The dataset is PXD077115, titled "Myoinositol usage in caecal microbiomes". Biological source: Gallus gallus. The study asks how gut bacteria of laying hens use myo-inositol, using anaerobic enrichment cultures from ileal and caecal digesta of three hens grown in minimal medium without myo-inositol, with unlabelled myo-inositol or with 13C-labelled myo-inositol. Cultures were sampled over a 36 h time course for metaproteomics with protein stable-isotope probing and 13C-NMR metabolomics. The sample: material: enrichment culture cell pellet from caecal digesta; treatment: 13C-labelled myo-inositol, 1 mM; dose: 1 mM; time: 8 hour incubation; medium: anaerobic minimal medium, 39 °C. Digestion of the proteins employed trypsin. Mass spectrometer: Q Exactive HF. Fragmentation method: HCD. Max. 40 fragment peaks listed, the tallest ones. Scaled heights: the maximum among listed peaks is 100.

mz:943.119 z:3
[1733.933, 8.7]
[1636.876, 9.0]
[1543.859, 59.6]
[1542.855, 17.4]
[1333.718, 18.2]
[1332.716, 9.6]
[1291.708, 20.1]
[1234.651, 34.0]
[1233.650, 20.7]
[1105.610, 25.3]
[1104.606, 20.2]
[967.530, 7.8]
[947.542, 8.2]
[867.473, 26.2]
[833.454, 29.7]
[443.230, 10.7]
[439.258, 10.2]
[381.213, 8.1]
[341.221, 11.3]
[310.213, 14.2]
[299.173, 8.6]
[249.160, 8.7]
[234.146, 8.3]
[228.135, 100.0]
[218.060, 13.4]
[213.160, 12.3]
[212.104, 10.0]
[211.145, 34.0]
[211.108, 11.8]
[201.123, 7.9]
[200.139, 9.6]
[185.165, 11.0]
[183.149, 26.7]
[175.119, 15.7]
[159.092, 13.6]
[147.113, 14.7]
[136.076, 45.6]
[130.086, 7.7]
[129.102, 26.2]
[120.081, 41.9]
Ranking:
1. GC[Carbamidomethyl]EQNDLNYPPFTPNIVDKLMFSK [0.90]
Bonds covered: 8 of 23; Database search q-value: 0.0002; Source protein: alpha-glucosidase (SI, A0A8V0X7U5); Protein positions: 500-523; Taxon: Gallus gallus
Assignments:
- 120.081: immonium F
- 129.102: y1-H2O
- 130.086: y1-NH3
- 136.076: immonium Y
- 147.113: y1
- 218.060: b2
- 234.146: y2
- 381.213: y3
- 443.230: int PPFT
- 867.473: y15++
- 967.530: y8
- 1291.708: y11
- 1636.876: y14
- 1733.933: y15